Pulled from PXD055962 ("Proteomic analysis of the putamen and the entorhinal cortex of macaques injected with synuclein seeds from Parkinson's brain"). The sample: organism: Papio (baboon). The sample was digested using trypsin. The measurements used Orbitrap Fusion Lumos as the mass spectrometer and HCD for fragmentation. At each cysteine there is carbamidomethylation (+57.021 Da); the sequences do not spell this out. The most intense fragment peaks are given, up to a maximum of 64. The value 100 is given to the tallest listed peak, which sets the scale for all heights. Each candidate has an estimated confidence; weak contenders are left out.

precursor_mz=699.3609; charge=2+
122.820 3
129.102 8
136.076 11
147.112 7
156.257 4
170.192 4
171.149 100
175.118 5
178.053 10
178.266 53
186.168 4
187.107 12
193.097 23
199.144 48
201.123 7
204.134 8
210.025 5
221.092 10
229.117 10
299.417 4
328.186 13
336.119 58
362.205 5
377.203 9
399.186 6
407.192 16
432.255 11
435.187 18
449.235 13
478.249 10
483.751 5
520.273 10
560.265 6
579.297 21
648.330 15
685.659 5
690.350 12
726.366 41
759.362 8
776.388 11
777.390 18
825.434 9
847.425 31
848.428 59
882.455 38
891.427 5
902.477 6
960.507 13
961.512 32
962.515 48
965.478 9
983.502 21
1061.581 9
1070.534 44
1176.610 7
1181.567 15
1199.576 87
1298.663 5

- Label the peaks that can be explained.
  147.11: y1 +K, 377.20: y3 +TE, 478.25: y4 +T, 579.30: y5 +T, 726.37: y6 +F, 825.43: y7 +V, 882.46: y8 +G, 983.50: y9 +T, 1070.53: y10 +S, 1199.58: y11 +E, 199.14: b2 +VV, 328.19: b3 +E, 129.10: y1-H2O, 1181.57: y11-H2O, 171.15: a2, 690.35: parent-H2O++, 201.12: internal VE-CO, 229.12: internal VE

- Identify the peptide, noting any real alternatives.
  VVESTGVFTTTEK (99%)

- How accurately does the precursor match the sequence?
  Theoretical m/z = 699.3616, thus error = -0.9 ppm.

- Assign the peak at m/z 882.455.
  The m/z 882.455 peak is y8, meaning the last 8 residues (GVFTTTEK), charge 1+.

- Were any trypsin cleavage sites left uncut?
  No, none.